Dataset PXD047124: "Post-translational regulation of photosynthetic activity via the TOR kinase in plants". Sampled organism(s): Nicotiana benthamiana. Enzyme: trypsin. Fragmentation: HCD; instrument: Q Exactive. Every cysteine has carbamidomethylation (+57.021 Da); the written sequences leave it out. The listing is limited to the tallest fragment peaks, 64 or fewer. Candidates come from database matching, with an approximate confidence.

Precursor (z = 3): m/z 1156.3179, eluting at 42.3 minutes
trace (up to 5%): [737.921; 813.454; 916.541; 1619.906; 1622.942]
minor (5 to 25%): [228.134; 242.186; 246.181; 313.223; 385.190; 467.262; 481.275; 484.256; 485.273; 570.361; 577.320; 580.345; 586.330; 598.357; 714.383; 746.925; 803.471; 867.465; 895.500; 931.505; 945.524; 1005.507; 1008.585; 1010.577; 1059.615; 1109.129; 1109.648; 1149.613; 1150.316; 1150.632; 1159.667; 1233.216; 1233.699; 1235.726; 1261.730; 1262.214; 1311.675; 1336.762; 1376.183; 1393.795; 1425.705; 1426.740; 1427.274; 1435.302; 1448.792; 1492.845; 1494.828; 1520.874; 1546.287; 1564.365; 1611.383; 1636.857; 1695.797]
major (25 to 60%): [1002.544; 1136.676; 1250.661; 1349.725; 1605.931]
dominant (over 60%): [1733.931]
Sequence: IGGIGTVPVGRVETGVLKPGMVVTFGPTGLTTEVK
Estimated probability: 99%
Precursor mass error: +1.4 ppm
Bonds covered: 17 of 34
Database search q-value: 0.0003
Observed mass: 3465.932 Da
Peak annotations:
mz,ion
246.181,y2
577.320,y5
945.524,y9
1002.544,y10
1149.613,y11
1250.661,y12
1349.725,y13
1448.792,y14
1636.857,y16
1733.931,y17
867.465,y17(2+)
931.505,y18(2+)
1435.302,y28(2+)
228.134,b3
598.357,b7
1235.726,b13
1336.762,b14
1393.795,b15
1492.845,b16
746.925,b16(2+)
1605.931,b17
803.471,b17(2+)
1059.615,b22(2+)
1109.129,b23(2+)
1159.667,b24(2+)
1233.216,b25(2+)
1261.730,b26(2+)
1611.383,b33(2+)
481.275,b6-H2O
580.345,b7-H2O
737.921,b16-H2O(2+)
570.361,a7
1150.316,precursor-H2O(3+)
1150.632,precursor-NH3(3+)
242.186,int LK
385.190,int PGMV
484.256,int PGMVV